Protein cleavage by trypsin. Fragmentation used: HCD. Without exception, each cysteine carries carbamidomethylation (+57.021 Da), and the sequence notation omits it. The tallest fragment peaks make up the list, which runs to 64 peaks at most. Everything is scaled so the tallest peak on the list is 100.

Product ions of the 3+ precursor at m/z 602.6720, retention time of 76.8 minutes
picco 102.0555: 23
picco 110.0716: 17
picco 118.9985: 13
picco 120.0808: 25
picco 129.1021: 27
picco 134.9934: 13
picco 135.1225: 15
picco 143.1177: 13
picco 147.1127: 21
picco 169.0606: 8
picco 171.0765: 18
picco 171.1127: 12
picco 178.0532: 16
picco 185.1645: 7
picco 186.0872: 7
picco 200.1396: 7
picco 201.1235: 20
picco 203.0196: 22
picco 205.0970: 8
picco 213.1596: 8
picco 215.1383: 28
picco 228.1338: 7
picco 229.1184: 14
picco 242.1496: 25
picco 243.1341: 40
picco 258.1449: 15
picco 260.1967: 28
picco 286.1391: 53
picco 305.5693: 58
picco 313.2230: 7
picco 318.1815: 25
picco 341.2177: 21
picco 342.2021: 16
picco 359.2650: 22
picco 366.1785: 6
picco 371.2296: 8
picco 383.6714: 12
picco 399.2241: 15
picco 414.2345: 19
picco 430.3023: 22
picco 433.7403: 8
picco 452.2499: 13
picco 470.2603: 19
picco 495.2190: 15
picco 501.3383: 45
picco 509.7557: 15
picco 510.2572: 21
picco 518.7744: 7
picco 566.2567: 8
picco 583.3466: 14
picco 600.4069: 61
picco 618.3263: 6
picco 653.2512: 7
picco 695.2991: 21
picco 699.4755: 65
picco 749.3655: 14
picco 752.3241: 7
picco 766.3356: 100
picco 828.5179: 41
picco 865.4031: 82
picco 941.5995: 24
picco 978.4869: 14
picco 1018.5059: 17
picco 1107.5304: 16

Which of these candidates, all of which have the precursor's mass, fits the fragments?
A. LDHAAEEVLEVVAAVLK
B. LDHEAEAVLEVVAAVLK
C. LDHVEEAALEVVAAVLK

The answer is B, LDHEAEAVLEVVAAVLK.

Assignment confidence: very high
Identified fragments: y1 +K 147.11 | y2 +L 260.20 | y3 +V 359.27 | y4 +A 430.30 | y5 +A 501.34 | y6 +V 600.41 | y7 +V 699.48 | y8 +E 828.52 | y9 +L 941.60 | b2 +LD 229.12 | b3 +H 366.18 | b4 +E 495.22 | b5 +A 566.26 | b6 +E 695.30 | b7 +A 766.34 | b7^2 383.67 | b8 +V 865.40 | b9 +L 978.49 | b10 +E 1107.53 | y1-H2O 129.10 | a2 201.12 | int. AV-CO 143.12 | int. AV 171.11 | int. VL-CO 185.16 | int. VL 213.16 | int. LE-CO 215.14 | int. VAA 242.15 | int. LE 243.13 | int. VVAA 341.22 | int. VLE 342.20 | int. EVVA 399.22 | imm. E 102.06 | imm. H 110.07